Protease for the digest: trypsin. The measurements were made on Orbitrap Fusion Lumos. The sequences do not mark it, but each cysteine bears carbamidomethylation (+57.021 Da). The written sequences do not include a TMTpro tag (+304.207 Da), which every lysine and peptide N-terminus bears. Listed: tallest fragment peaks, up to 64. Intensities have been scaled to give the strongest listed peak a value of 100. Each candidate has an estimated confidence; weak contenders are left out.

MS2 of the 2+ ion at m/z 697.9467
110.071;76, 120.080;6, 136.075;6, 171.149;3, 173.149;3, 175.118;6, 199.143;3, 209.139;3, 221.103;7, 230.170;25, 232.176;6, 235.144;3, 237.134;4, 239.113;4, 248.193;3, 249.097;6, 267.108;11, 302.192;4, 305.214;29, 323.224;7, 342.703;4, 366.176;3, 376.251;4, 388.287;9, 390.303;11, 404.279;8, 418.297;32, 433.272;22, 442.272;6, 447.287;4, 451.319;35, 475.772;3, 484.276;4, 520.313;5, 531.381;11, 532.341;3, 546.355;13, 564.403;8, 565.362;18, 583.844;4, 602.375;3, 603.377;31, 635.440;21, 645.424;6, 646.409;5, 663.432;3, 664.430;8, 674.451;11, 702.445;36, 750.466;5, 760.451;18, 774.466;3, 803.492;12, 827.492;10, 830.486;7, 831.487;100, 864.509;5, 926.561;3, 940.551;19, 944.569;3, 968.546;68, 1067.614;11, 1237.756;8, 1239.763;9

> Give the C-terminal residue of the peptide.
K (lysine).

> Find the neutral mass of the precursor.
Take the m/z, subtract 1.00728, multiply what remains by 2, and you get 1393.879 Da.

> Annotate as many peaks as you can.
451.319	y1
564.403	y2
750.466	y4
864.509	y5
418.297	b1
531.381	b2
645.424	b3
702.445	b4
831.487	b5
944.569	b6
926.561	b6-18
390.303	a1
674.451	a4
803.492	a5
305.214	intact tag

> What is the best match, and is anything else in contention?
LLNGELK, very likely
Probably mixed in: QIGVEHVVVYVNK/3 at m/z 698.08, with b2 546.355, y2 565.362, b3 603.377, y3 664.430, y4 827.492, b6 968.546, b7 1067.614